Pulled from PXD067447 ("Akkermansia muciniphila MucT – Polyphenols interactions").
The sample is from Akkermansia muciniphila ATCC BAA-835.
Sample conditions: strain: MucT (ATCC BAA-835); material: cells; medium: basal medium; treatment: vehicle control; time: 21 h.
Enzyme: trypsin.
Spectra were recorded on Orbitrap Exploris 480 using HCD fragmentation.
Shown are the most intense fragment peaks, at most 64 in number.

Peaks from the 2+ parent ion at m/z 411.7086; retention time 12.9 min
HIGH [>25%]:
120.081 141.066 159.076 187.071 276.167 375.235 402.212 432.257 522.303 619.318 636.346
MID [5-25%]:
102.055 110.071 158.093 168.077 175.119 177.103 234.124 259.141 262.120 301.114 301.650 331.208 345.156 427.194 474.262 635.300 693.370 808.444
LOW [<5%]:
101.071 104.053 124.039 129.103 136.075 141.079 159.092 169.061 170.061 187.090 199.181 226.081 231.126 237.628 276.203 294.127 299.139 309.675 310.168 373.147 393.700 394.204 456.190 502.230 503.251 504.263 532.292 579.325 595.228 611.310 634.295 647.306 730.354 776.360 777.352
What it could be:
#1 GENFVTR, very strong
Mods: none | Formula: C35H55N11O12 | Theoretical neutral mass: 821.4032 Da | Precursor mass error: -0.6 ppm | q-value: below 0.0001 | From protein: GDP-mannose 4,6-dehydratase (gmd, B2URI9) | Protein's organism: Akkermansia muciniphila | Observed mass: 821.403 Da | Residues whose order the peaks leave open: G1-E2
Fragment assignments: 175.12 -> y1 +R; 276.17 -> y2 +T; 375.24 -> y3 +V; 522.30 -> y4 +F; 636.35 -> y5 +N; 187.07 -> b2 +GE; 301.11 -> b3 +N; 158.09 -> y1-NH3; 259.14 -> y2-NH3; 619.32 -> y5-NH3; 309.68 -> y5-H2O++; 169.06 -> b2-H2O; 159.08 -> a2; 234.12 -> int NF-CO; 262.12 -> int NF; 102.06 -> imm. E; 120.08 -> imm. F
Probable second peptide in the scan: QGGFTGVR/2 at m/z 411.21, with 331.21 -> y3; 432.26 -> y4; 579.33 -> y5; 693.37 -> y7